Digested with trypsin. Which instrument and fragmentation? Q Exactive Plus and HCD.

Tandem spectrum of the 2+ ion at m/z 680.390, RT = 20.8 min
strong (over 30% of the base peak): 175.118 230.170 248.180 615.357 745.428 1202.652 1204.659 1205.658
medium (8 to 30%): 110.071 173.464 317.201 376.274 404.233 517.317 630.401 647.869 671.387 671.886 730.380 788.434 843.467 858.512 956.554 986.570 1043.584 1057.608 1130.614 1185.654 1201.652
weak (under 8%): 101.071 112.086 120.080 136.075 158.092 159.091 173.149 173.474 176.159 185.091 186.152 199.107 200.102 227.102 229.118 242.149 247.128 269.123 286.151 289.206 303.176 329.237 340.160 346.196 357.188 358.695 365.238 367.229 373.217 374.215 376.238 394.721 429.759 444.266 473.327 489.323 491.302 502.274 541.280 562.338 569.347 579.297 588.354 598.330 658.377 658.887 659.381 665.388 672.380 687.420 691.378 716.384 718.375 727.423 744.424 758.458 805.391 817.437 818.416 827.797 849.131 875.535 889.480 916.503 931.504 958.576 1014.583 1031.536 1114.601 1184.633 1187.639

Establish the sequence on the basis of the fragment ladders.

The precursor's neutral mass is 1358.765 Da, given m/z 680.390 and charge 2+.

For the y series, read from the C-terminus and start from water plus a proton (19.018):
y1 175.118: +156.100 = R
y2 303.176: +128.058 = Q
y3 374.215: +71.039 = A
y4 502.274: +128.059 = Q
y5 615.357: +113.083 = L/I
y6 730.380: +115.023 = D
y7 843.467: +113.087 = L/I
y8 956.554: +113.087 = L/I
y9 1043.584: +87.030 = S
How far from the last y ion to MH+? 316.19 = S with the terminal +229.16

Reading the b ions from the N-terminus, with a proton (1.007) as the start:
b1 317.201: +316.194 = S with the terminal +229.16
b2 404.233: +87.032 = S
b3 517.317: +113.084 = L/I
b4 630.401: +113.084 = L/I
b5 745.428: +115.027 = D
b6 858.512: +113.084 = L/I
b7 986.570: +128.058 = Q
b8 1057.608: +71.038 = A
b9 1185.654: +128.046 = Q
Mass difference, last b ion to MH+ minus H2O: 156.11 = R

Peptide: (+229.16)-SSILDLQAQR | calculated mass: 1358.772 Da. The steps do not tell L from I, so the letters chosen there are not shown by the ladders.

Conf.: confident
Annotation: 101.071: Q immonium | 112.086: R-17 immonium | 158.092: y1-17 | 175.118: y1 | 200.102: internal-QA | 229.118: internal-LD | 230.170: tag ion | 242.149: internal-LQ | 286.151: y2-17 | 289.206: a1 | 303.176: y2 | 317.201: b1 | 357.188: y3-17 | 374.215: y3 | 376.238: a2 | 404.233: b2 | 489.323: a3 | 502.274: y4 | 517.317: b3 | 598.330: y5-17 | 615.357: y5 | 630.401: b4 | 671.387: precursor-18^2 | 671.886: precursor-17^2 | 727.423: b5-18 | 730.380: y6 | 745.428: b5 | 843.467: y7 | 858.512: b6 | 956.554: y8 | 958.576: a7 | 986.570: b7 | 1043.584: y9 | 1057.608: b8 | 1185.654: b9